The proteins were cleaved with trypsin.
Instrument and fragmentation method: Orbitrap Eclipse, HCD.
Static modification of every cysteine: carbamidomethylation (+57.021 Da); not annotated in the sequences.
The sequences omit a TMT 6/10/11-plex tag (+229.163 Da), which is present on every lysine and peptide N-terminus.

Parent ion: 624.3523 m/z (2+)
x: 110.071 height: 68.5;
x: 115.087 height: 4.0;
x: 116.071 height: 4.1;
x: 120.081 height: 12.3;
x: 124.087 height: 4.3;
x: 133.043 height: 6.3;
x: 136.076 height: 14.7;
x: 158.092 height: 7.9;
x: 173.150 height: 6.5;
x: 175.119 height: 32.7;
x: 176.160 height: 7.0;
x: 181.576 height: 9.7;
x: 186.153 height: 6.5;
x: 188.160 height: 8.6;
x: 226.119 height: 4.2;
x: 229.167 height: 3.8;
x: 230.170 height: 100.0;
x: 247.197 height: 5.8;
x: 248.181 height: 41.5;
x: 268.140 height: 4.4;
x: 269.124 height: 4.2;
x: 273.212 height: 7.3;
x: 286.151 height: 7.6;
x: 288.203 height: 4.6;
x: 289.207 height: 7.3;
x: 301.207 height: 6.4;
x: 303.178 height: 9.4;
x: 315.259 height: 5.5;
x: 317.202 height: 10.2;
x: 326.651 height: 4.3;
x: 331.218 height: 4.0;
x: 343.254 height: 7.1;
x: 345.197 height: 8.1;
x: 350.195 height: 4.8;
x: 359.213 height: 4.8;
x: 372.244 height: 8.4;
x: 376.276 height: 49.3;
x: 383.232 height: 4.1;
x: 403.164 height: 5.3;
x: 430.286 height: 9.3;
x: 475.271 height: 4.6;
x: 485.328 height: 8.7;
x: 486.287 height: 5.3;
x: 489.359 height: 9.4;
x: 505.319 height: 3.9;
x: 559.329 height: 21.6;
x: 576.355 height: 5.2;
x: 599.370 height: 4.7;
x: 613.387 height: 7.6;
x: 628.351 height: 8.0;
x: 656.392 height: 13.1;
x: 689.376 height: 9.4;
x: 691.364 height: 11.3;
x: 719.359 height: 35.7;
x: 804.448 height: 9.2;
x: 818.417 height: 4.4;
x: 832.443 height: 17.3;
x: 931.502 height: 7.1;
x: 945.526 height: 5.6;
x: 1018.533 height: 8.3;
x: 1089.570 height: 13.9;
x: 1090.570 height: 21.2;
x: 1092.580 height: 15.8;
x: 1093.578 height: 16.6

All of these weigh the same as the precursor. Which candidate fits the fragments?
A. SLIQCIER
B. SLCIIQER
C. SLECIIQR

Option: C; peptide: SLECIIQR. Matched b and y ion counts: 5 for A, 5 for B and 11 for C.

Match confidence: near certain
Annotated peaks: 133.04 [imm C(cam)], 158.09 [y1-NH3], 175.12 [y1], 230.17 [tag ion], 286.15 [y2-NH3], 289.21 [a1], 303.18 [y2], 317.20 [b1], 403.16 [int(LEC)], 430.29 [b2], 559.33 [b3], 689.38 [y5], 691.36 [a4], 719.36 [b4], 804.45 [a5], 818.42 [y6], 832.44 [b5], 931.50 [y7], 945.53 [b6]